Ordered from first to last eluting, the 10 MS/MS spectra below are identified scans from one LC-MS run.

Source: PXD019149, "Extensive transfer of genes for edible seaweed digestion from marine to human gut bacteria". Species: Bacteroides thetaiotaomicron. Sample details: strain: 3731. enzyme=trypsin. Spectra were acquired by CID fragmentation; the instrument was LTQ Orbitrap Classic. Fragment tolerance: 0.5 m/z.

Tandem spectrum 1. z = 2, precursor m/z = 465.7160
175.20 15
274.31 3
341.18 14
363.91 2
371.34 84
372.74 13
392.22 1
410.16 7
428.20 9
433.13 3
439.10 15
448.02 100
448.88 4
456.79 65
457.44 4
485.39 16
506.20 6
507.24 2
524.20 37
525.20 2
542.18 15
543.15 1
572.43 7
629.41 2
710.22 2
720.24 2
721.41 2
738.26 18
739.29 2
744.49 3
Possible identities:
1. EGN(+0.98)GSNPVR (prob. 0.99)
Mods: deamidation on N3
Precursor mass error: -3.0 ppm
Explained intensity: 58%
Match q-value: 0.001
Peak identities: y1+ = 175.20, y2+ = 274.31, y3+ = 371.34, y4+ = 485.39, y5+ = 572.43, y7+ = 744.49, y7++ = 372.74, b4-H2O+ = 341.18, b5-H2O+ = 428.20, b6-H2O+ = 542.18, b8-H2O+ = 738.26, precursor-H2O++ = 456.79, b6-H2O+ M+1 = 543.15

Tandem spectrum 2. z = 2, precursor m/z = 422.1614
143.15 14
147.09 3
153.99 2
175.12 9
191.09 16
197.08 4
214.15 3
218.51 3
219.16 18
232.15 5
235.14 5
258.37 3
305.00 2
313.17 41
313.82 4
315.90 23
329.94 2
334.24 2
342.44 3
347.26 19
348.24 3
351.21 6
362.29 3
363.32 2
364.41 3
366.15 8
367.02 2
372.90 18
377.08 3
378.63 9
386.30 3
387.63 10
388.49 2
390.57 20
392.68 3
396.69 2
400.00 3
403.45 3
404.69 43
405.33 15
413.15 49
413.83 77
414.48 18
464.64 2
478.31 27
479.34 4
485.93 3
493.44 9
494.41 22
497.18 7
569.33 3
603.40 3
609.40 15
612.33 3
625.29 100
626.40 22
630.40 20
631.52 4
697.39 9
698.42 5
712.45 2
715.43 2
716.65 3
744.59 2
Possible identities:
1. SMM(+15.99)MN(+0.98)GR (prob. 0.95)
Mods: oxidation on M3 and deamidation on N5
Precursor mass error: -0.3 ppm
Explained intensity: 45%
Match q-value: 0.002
Protein match: Riboflavin synthase (ribE, A0A0P0EZ39)
Peak identities: y1+ = 175.12, y2+ = 232.15, y3+ = 347.26, y4+ = 478.31, y5+ = 625.29, y5++ = 313.17, y6++ = 378.63, b2+ = 219.16, b3+ = 366.15, b4+ = 497.18, b5+ = 612.33, y2-H2O+ = 214.15, a2+ = 191.09, precursor-H2O++ = 413.15, b3+ M+1 = 367.02, y5+ M+1 = 626.40

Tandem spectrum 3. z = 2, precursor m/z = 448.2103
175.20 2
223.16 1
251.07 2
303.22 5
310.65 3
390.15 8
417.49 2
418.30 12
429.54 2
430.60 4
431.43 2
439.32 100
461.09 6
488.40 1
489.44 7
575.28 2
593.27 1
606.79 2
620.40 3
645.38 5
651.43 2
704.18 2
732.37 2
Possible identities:
1. QFMAN(+0.98)QR (prob. 0.98)
Mods: deamidation on N5
Precursor mass error: +4.8 ppm
Explained intensity: 80%
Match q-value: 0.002
Protein match: Large ribosomal subunit protein uL4 (rplD, Q8A477)
Peak identities: y1+ = 175.20, y2+ = 303.22, y3+ = 418.30, y4+ = 489.44, y5+ = 620.40, y5++ = 310.65, b3-NH3+ = 390.15, b5-H2O+ = 575.28, precursor-H2O++ = 439.32

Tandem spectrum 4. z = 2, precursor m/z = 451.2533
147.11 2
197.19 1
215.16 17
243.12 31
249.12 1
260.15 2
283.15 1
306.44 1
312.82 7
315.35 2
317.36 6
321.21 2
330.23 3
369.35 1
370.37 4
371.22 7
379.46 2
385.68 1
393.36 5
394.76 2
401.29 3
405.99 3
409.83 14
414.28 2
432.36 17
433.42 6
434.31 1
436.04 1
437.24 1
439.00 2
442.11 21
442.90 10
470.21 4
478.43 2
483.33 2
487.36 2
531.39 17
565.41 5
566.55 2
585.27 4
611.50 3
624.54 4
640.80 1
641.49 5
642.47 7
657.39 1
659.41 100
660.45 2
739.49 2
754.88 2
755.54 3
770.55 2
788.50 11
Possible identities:
1. IEQVN(+0.98)GIK (prob. 0.99)
Mods: deamidation on N5
Precursor mass error: +0.4 ppm
Explained intensity: 73%
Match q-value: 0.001
Peak identities: y1+ = 147.11, y3+ = 317.36, y4+ = 432.36, y5+ = 531.39, y6+ = 659.41, y6++ = 330.23, y7+ = 788.50, y7++ = 394.76, b2+ = 243.12, b3+ = 371.22, b4+ = 470.21, b5+ = 585.27, b7+ = 755.54, y6-H2O+ = 641.49, b6-H2O+ = 624.54, a2+ = 215.16, precursor-H2O++ = 442.11, y4+ M+1 = 433.42, y6+ M+1 = 660.45

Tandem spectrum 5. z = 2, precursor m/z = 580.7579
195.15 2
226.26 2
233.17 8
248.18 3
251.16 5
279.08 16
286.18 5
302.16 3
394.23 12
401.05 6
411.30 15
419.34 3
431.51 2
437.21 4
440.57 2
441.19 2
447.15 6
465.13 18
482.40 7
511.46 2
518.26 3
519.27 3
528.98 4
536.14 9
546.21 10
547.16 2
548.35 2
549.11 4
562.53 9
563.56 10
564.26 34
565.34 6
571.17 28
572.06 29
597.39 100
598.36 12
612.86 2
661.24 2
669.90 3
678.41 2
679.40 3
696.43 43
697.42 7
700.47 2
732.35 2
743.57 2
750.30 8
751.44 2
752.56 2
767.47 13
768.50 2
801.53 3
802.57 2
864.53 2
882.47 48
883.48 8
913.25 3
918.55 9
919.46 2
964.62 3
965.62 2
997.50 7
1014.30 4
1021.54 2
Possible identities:
1. YDDAVN(+0.98)AYTK (prob. 0.99)
Mods: deamidation on N6
Precursor mass error: -1.8 ppm
Explained intensity: 72%
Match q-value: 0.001
Peak identities: y2+ = 248.18, y3+ = 411.30, y4+ = 482.40, y5+ = 597.39, y6+ = 696.43, y7+ = 767.47, y8+ = 882.47, b2+ = 279.08, b4+ = 465.13, b5+ = 564.26, b7+ = 750.30, y6-H2O+ = 678.41, b4-H2O+ = 447.15, b5-H2O+ = 546.21, b7-H2O+ = 732.35, a2+ = 251.16, a4+ = 437.21, b3+ or y3-NH3+ = 394.23, precursor-H2O++ = 572.06, b5-H2O+ M+1 = 547.16, b5+ M+1 = 565.34, y5+ M+1 = 598.36, y6+ M+1 = 697.42, b7+ M+1 = 751.44, y7+ M+1 = 768.50, y8+ M+1 = 883.48

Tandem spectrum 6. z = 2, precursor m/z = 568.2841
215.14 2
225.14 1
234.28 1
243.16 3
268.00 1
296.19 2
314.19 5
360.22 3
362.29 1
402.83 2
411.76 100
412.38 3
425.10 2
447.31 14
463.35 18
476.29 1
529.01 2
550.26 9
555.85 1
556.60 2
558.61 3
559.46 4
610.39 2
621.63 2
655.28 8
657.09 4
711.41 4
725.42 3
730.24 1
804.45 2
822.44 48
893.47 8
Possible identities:
1. ELAPN(+0.98)FTQSK (prob. 0.98)
Mods: deamidation on N5
Precursor mass error: -1.8 ppm
Explained intensity: 84%
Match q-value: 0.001
Protein match: Small ribosomal subunit protein uS3 (rpsC, Q8A482)
Peak identities: y4+ = 463.35, y6+ = 725.42, y7+ = 822.44, y7++ = 411.76, y8+ = 893.47, y8++ = 447.31, b2+ = 243.16, b3+ = 314.19, y7-H2O+ = 804.45, y7-H2O++ = 402.83, b2-H2O+ = 225.14, b3-H2O+ = 296.19, b6-H2O+ = 655.28, a2+ = 215.14, precursor-H2O++ = 559.46

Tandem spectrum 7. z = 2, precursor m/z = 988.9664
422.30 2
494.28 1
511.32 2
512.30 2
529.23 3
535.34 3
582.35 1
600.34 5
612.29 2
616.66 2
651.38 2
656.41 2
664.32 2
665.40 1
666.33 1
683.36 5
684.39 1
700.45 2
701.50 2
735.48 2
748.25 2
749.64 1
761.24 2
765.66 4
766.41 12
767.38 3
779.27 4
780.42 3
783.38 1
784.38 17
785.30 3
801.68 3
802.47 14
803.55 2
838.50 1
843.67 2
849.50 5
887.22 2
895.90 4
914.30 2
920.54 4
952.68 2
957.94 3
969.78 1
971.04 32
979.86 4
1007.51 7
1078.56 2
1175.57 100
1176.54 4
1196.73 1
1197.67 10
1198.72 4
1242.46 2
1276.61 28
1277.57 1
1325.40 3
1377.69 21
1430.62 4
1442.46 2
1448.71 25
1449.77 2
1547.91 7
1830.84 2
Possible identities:
1. ADN(+0.98)QVATTPASANAELSGMK (prob. 0.90)
2. ADNQ(+0.98)VATTPASANAELSGMK (prob. 0.05)
Mods: deamidation on N3
Precursor mass error: +1.3 ppm
Explained intensity: 66%
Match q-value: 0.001
Peak identities for the leading candidate: y5+ = 535.34, y6+ = 664.32, y8+ = 849.50, y9+ = 920.54, y10+ = 1007.51, y12+ = 1175.57, y13+ = 1276.61, y14+ = 1377.69, y15+ = 1448.71, y16+ = 1547.91, y18++ = 895.90, b5+ = 529.23, b6+ = 600.34, b8+ = 802.47, b19+ = 1830.84, y15-H2O+ = 1430.62, b5-NH3+ = 512.30, b7-H2O+ = 683.36, b8-H2O+ = 784.38, b8+ M+1 = 803.55, y12+ M+1 = 1176.54, y13+ M+1 = 1277.57, y15+ M+1 = 1449.77

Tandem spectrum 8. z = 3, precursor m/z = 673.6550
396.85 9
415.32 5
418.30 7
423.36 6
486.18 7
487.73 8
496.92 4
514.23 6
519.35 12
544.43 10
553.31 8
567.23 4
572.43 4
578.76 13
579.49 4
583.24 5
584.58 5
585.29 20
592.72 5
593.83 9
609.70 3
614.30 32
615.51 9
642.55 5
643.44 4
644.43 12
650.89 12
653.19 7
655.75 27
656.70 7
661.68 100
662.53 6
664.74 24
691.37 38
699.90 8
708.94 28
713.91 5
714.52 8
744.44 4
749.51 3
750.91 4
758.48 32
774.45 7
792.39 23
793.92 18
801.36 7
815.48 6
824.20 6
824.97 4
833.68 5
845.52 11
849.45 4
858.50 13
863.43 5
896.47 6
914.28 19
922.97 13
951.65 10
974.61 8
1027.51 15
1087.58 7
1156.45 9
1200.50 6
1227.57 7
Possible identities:
1. VGEEAVETVIEATN(+0.98)GTNER (prob. 0.95)
Mods: deamidation on N14
Precursor mass error: -0.4 ppm
Explained intensity: 66%
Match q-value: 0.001
Protein match: Histidine biosynthesis bifunctional protein HisIE (hisI, Q8A7Z7)
Peak identities: y3+ = 418.30, y4+ = 519.35, y6+ = 691.37, y7+ = 792.39, y7++ = 396.85, y8+ = 863.43, y9++ = 496.92, y10++ = 553.31, b4+ = 415.32, b5+ = 486.18, b6+ = 585.29, b7+ = 714.52, b8+ = 815.48, b10+ = 1027.51, b10++ = 514.23, b11+ = 1156.45, b11++ = 578.76, b12+ = 1227.57, b12++ = 614.30, b13++ = 664.74, b15++ = 750.91, b16++ = 801.36, y8-H2O+ = 845.52, y9-H2O++ = 487.73, y10-H2O++ = 544.43, y11-H2O++ = 593.83, y12-H2O++ = 644.43, y13-H2O++ = 708.94, y14-H2O++ = 758.48, y15-H2O++ = 793.92, y18-H2O++ = 951.65, b6-H2O+ = 567.23, b9-H2O+ = 896.47, b13-H2O++ = 655.75, b17++ or y16-H2O++ = 858.50, b9+ or b18-H2O++ = 914.28, b18++ or y17-H2O++ = 922.97

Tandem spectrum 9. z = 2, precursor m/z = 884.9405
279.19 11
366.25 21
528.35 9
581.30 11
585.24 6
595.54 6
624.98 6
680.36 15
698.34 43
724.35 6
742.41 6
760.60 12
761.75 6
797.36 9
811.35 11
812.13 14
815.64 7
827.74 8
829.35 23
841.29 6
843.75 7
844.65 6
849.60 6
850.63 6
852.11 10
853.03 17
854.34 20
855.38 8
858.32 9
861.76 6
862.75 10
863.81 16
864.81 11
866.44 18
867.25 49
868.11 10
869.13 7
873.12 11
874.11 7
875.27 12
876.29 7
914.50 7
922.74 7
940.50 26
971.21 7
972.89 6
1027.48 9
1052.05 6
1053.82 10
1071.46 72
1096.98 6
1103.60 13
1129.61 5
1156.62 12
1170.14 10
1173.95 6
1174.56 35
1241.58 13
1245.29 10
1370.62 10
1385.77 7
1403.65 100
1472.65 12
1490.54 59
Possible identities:
1. TLAIEAVNQSFTQSPY (prob. 0.99)
Mods: none
Precursor mass error: -0.8 ppm
Explained intensity: 54%
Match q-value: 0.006
Peak identities: y2+ = 279.19, y3+ = 366.25, y6+ = 742.41, y7+ = 829.35, y9+ = 1071.46, y11+ = 1241.58, y12+ = 1370.62, b5+ = 528.35, b7+ = 698.34, b9+ = 940.50, b10+ = 1027.48, b11+ = 1174.56, b13+ = 1403.65, b14+ = 1490.54, y6-H2O+ = 724.35, y7-H2O+ = 811.35, b6-H2O+ = 581.30, b7-H2O+ = 680.36, b11-H2O+ = 1156.62, b13-H2O+ = 1385.77, b14-H2O+ = 1472.65

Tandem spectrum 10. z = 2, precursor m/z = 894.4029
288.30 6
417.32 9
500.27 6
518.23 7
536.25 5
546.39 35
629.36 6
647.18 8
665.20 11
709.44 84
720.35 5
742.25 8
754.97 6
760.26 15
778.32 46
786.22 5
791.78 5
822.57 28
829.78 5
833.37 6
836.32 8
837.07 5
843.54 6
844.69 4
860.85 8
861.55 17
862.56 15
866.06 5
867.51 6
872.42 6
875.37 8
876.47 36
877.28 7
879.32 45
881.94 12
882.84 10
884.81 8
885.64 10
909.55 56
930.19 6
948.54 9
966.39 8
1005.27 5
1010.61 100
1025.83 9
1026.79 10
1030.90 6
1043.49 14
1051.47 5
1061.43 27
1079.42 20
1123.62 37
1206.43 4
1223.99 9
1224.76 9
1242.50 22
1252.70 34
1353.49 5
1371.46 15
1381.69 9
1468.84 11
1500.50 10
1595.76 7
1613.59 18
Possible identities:
1. N(+0.98)GM(+15.99)SEEITSLYEELR (prob. 0.99)
Mods: deamidation on N1 and oxidation on M3
Precursor mass error: -1.0 ppm
Explained intensity: 73%
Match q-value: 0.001
Protein match: Acetolactate synthase small subunit (ilvN, A0A0P0FLU4)
Peak identities: y2+ = 288.30, y3+ = 417.32, y4+ = 546.39, y5+ = 709.44, y6+ = 822.57, y7+ = 909.55, y8+ = 1010.61, y9+ = 1123.62, y10+ = 1252.70, y11+ = 1381.69, y12+ = 1468.84, y14++ = 837.07, b5+ = 536.25, b6+ = 665.20, b7+ = 778.32, b8+ = 879.32, b9+ = 966.39, b10+ = 1079.42, b11+ = 1242.50, b12+ = 1371.46, b13+ = 1500.50, b14+ = 1613.59, b5-H2O+ = 518.23, b6-H2O+ = 647.18, b7-H2O+ = 760.26, b8-H2O+ = 861.55, b9-H2O+ = 948.54, b10-H2O+ = 1061.43, b12-H2O+ = 1353.49, b14-H2O+ = 1595.76, a10+ = 1051.47, precursor-H2O++ = 885.64